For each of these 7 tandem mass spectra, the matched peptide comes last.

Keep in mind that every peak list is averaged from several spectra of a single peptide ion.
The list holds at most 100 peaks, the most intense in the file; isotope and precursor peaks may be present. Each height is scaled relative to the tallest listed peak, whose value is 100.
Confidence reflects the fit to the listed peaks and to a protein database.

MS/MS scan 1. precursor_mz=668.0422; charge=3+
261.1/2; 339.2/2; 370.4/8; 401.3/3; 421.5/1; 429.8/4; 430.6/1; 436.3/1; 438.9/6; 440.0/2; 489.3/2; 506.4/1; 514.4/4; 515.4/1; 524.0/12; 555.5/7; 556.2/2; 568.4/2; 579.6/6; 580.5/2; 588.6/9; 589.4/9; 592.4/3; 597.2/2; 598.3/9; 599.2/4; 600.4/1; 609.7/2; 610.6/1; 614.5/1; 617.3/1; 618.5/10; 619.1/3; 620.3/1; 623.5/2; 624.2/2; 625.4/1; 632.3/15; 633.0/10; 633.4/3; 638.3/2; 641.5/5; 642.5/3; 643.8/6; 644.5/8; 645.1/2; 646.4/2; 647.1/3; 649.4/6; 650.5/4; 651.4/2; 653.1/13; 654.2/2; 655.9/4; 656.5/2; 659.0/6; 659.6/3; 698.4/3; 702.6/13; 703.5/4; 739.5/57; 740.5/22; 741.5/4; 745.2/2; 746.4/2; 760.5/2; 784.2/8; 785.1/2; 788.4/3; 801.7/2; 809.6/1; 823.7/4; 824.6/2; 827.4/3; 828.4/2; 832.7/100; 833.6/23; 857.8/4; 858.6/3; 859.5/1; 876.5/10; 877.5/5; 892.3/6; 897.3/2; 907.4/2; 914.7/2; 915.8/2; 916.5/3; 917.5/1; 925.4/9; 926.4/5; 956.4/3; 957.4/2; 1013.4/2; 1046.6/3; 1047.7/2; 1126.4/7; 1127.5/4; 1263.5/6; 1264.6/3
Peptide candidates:
#1 Q[-17.0265]VKPYVEEGLHPQIIIR	99%
Modifications: cyclisation to pyroglutamate on Q1
What each peak is: 401.3 = y3 | 514.4 = y4 | 515.4 = y4 iso1 | 524.0 = y9^2 | 588.6 = y10^2 | 598.3 = y15^3 | 632.3 = b11^2 | 653.1 = y11^2 | 698.4 = b6 | 702.6 = y12^2 | 739.5 = y6 | 740.5 = y6 iso1 | 784.2 = y13^2 | 827.4 = b7 | 828.4 = b7 iso1 | 832.7 = y14^2 | 876.5 = y7 | 877.5 = y7 iso1 | 914.7 = b16^2 | 956.4 = b8 | 957.4 = b8 iso1 | 1046.6 = y9 | 1047.7 = y9 iso1 | 1126.4 = b10 | 1127.5 = b10 iso1 | 1263.5 = b11 | 1264.6 = b11 iso1

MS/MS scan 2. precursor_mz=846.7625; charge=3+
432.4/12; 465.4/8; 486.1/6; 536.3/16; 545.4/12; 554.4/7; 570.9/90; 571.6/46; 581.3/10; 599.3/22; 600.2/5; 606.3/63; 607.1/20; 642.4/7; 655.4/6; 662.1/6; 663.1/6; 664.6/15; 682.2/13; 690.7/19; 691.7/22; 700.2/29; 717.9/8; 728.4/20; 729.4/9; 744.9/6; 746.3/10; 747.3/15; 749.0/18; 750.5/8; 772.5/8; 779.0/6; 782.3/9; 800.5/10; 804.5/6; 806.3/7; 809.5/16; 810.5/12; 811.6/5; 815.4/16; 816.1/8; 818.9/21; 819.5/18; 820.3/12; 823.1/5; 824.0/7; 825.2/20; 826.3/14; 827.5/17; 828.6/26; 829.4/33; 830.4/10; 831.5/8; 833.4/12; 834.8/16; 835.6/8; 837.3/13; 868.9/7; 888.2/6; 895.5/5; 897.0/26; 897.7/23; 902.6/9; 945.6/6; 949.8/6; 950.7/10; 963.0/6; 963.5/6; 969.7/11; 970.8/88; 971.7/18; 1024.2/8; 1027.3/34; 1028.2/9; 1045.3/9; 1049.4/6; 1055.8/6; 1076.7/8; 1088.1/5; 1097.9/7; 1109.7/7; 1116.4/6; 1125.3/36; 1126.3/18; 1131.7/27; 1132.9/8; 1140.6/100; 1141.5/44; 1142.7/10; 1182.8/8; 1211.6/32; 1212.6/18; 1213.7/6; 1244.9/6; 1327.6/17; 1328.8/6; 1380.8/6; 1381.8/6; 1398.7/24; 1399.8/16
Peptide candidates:
#1 STTPVIM[+15.9949]VGPGTGIAPFM[+15.9949]GFIQER	99%
Modifications: oxidation on M7 and oxidation on M18
What each peak is: 432.4 = y3 | 486.1 = b5 | 545.4 = y4 | 581.3 = b6-18 | 599.3 = b6 | 600.2 = b6 iso1 | 606.3 = y10^2 | 655.4 = b14-18^2 | 664.6 = b14^2 | 700.2 = b15^2 | 728.4 = b7-18 | 729.4 = b7-18 iso1 | 746.3 = b7 | 818.9 = y15^2 | 827.5 = b8-18 | 895.5 = b18^2 | 897.0 = y17^2 | 902.6 = b9 | 970.8 = y18^2 | 1027.3 = y19^2 | 1076.7 = y20^2 | 1125.3 = y21^2 | 1140.6 = y9 | 1141.5 = y9 iso1 | 1182.8 = b23^2 | 1211.6 = y10 | 1212.6 = y10 iso1 | 1327.6 = b14 | 1380.8 = b15-18 | 1381.8 = y12 | 1398.7 = b15 | 1399.8 = b15 iso1

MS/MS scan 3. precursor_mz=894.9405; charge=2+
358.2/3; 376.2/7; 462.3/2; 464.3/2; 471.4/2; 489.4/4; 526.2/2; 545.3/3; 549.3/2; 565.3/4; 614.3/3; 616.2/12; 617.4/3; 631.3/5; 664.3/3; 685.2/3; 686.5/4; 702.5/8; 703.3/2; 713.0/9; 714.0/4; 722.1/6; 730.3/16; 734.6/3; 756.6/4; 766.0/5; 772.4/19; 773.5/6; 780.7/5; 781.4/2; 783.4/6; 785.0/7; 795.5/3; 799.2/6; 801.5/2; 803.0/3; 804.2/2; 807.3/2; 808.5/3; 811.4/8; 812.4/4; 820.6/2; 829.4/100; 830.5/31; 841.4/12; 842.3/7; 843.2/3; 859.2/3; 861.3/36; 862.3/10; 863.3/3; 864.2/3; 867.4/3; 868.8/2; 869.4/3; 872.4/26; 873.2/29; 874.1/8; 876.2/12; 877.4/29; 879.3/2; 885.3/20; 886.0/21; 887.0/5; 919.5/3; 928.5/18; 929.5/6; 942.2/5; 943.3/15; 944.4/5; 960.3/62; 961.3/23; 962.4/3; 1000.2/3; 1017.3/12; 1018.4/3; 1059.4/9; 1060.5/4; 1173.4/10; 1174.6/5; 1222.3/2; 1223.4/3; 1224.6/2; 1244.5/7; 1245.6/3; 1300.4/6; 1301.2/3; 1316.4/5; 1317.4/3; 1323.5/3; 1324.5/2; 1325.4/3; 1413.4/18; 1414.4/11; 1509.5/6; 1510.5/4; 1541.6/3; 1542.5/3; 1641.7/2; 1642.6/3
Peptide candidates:
#1 Q[-17.0265]FASQANMVGPWIQTK	99%
Modifications: cyclisation to pyroglutamate on Q1
What each peak is: 358.2 = y3-18 | 376.2 = y3 | 489.4 = y4 | 545.3 = b5 | 616.2 = b6 | 713.0 = b7-17 | 714.0 = b7-17 iso1 | 730.3 = b7 | 772.4 = y6 | 773.5 = y6 iso1 | 811.4 = y7-18 | 829.4 = y7 | 830.5 = y7 iso1 | 861.3 = b8 | 862.3 = b8 iso1 | 886.0 = parent-18^2 | 928.5 = y8 | 929.5 = y8 iso1 | 943.3 = b9-17 | 944.4 = b9-17 iso1 | 960.3 = b9 | 961.3 = b9 iso1 | 1017.3 = b10 | 1018.4 = b10 iso1 | 1059.4 = y9 | 1060.5 = y9 iso1 | 1173.4 = y10 | 1174.6 = y10 iso1 | 1244.5 = y11 | 1245.6 = y11 iso1 | 1300.4 = b12 | 1413.4 = b13 | 1414.4 = b13 iso1 | 1541.6 = b14 | 1542.5 = b14 iso1 | 1642.6 = b15

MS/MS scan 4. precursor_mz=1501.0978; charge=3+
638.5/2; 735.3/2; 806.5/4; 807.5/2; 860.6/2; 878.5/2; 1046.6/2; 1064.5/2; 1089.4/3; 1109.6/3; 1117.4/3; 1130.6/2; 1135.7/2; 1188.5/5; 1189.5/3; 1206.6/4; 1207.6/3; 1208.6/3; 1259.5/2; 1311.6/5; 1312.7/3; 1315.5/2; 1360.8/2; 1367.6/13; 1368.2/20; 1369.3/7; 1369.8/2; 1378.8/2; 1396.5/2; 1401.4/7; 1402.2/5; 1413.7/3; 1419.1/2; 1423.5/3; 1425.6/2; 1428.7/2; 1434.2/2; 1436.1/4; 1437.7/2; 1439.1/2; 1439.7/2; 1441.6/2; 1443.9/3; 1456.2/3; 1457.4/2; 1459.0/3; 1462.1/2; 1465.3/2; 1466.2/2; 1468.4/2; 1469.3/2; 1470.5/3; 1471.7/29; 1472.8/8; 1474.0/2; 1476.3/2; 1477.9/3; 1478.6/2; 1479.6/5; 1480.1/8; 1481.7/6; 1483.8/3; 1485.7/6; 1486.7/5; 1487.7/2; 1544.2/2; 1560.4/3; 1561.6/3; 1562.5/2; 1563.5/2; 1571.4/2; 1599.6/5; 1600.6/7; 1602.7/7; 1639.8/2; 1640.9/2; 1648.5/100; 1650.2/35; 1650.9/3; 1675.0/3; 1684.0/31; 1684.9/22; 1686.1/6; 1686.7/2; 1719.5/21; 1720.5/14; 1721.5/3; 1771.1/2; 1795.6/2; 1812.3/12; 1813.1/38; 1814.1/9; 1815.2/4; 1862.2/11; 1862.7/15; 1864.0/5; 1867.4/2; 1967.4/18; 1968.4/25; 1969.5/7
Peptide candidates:
#1 VSLTPAPIVWAAPGEAPPELLC[+57.0215]LVSHFYPEEGLEVEWELR	90%
Modifications: carbamidomethylation on C22
What each peak is: 860.6 = b9-18 | 1064.5 = b10 | 1130.6 = y9 | 1206.6 = b12 | 1207.6 = b12 iso1 | 1367.6 = y36^3 | 1471.7 = b15-18 or y24^2 | 1485.7 = y12 | 1486.7 = y12 iso1 | 1571.4 = y26^2 | 1648.5 = y28^2 | 1684.0 = y29^2 | 1719.5 = y30^2 | 1812.3 = y31^2 | 1862.2 = y32^2 | 1967.4 = y34^2

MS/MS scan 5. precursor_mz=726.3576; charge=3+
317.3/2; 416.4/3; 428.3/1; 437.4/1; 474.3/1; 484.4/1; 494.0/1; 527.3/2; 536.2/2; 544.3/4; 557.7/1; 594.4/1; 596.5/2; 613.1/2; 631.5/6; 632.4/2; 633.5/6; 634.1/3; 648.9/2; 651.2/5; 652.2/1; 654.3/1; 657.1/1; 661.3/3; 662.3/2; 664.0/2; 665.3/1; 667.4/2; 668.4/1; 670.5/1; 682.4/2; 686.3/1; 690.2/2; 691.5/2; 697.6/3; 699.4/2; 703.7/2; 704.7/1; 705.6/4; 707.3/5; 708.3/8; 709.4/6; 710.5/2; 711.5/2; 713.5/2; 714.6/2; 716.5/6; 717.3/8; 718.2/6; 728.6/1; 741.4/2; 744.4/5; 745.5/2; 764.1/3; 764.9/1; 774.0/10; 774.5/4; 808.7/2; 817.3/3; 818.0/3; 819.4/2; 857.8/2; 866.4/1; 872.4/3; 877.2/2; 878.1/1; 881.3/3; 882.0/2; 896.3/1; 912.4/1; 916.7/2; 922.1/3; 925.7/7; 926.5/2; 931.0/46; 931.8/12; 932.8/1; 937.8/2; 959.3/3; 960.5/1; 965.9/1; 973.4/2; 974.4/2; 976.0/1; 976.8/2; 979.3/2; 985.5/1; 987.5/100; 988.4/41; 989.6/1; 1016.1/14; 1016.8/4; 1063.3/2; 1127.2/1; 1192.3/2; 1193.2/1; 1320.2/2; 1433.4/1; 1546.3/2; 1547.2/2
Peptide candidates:
#1 VC[+57.0215]FEDPEWEQLISQVLGK	90%
Modifications: carbamidomethylation on C2
What each peak is: 317.3 = y3 | 416.4 = y4 | 544.3 = y5 | 631.5 = y6 | 632.4 = y6 iso1 | 651.2 = b5 | 652.2 = b5 iso1 | 708.3 = b11-18^2 | 717.3 = b11^2 | 744.4 = y7 | 745.5 = y7 iso1 | 764.1 = y13^2 | 774.0 = b12^2 | 817.3 = b13^2 | 872.4 = b14-18^2 | 881.3 = b14^2 | 922.1 = b15-18^2 | 931.0 = b15^2 | 959.3 = y16^2 | 987.5 = b16^2 | 1016.1 = b17^2

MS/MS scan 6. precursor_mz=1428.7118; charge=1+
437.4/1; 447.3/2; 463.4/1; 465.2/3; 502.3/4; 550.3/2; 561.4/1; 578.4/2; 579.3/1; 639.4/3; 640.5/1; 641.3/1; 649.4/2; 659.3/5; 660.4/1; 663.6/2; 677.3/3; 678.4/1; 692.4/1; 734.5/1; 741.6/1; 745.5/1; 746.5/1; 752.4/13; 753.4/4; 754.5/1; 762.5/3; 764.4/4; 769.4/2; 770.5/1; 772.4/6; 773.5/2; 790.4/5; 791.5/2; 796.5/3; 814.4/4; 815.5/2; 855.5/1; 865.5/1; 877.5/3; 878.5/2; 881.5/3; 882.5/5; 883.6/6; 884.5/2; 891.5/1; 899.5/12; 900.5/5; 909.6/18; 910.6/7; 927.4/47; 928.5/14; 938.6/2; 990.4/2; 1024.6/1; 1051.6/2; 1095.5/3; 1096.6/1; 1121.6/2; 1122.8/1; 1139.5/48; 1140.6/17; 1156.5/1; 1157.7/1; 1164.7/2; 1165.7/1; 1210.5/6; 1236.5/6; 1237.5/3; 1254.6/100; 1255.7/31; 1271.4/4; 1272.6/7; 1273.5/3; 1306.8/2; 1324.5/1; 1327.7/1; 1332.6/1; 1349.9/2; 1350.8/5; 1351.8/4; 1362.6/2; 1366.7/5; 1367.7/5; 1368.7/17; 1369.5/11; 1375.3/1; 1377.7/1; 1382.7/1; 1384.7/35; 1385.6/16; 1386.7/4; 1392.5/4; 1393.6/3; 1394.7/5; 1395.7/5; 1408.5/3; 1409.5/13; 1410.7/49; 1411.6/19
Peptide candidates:
#1 TYIIGELHPDDR	99%
Modifications: none
What each peak is: 752.4 = y6 | 753.4 = y6 iso1 | 899.5 = a8 | 909.6 = b8-18 | 910.6 = b8-18 iso1 | 927.4 = b8 | 928.5 = b8 iso1 | 1139.5 = b10 | 1140.6 = b10 iso1 | 1254.6 = b11 | 1255.7 = b11 iso1 | 1410.7 = parent-18

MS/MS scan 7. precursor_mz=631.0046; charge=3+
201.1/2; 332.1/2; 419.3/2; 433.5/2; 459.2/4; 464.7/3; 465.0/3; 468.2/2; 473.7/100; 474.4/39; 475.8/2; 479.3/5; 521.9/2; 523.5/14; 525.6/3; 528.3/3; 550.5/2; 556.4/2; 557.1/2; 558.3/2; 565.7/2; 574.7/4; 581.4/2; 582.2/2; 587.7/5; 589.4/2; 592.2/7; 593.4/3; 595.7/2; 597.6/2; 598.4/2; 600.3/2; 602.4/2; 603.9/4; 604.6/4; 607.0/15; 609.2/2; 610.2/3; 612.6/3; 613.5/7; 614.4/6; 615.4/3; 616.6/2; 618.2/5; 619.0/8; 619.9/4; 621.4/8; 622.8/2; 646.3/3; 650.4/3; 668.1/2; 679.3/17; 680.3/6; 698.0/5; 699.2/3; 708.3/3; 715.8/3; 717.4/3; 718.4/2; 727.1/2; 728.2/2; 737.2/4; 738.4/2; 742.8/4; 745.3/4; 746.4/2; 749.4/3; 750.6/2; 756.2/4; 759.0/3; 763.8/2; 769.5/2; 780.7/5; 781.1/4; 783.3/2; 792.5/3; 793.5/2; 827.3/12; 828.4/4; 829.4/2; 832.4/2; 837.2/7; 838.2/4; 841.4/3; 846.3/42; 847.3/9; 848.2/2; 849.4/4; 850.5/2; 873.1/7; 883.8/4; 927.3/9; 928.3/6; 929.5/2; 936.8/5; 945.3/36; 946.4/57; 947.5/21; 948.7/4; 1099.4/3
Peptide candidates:
#1 SLMSGGLAEVPGLSINFAK	99%
Modifications: none
What each peak is: 332.1 = b3 | 473.7 = y9^2 | 523.5 = y10^2 | 587.7 = y11^2 | 592.2 = y5 | 607.0 = b13^2 | 646.3 = b7 | 679.3 = y6 | 680.3 = y6 iso1 | 708.3 = y14^2 | 846.3 = b9 or y17^2 | 849.4 = y8 | 850.5 = y8 iso1 | 927.3 = b10-18 | 928.3 = b10-18 iso1 | 945.3 = b10 | 946.4 = y9 | 947.5 = y9 iso1 | 1099.4 = b12

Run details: Sample origin: Rattus norvegicus. How were the ions fragmented? By CID. Fragment masses are of low resolution, good to about 0.5 m/z.